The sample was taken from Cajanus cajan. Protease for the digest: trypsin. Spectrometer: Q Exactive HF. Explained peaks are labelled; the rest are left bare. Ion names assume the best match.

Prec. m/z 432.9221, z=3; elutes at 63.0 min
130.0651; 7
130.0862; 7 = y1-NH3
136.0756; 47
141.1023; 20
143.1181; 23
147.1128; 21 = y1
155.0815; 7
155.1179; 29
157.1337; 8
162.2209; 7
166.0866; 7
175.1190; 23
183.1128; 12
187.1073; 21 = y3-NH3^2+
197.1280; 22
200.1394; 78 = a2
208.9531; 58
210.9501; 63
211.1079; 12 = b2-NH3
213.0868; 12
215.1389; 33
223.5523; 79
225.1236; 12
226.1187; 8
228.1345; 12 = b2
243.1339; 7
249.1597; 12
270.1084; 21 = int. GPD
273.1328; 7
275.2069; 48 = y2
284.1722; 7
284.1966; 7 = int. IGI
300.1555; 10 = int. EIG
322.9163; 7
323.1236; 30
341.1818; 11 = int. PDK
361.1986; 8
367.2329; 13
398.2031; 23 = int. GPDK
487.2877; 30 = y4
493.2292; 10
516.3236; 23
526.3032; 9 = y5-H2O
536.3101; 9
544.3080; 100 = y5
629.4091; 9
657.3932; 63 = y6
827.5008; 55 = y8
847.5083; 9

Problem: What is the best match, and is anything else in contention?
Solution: NIEIGIIGPDKK (0.99)

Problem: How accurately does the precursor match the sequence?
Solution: A theoretical m/z of 432.9222 puts the error at -0.3 ppm.

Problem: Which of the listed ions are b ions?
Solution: b2.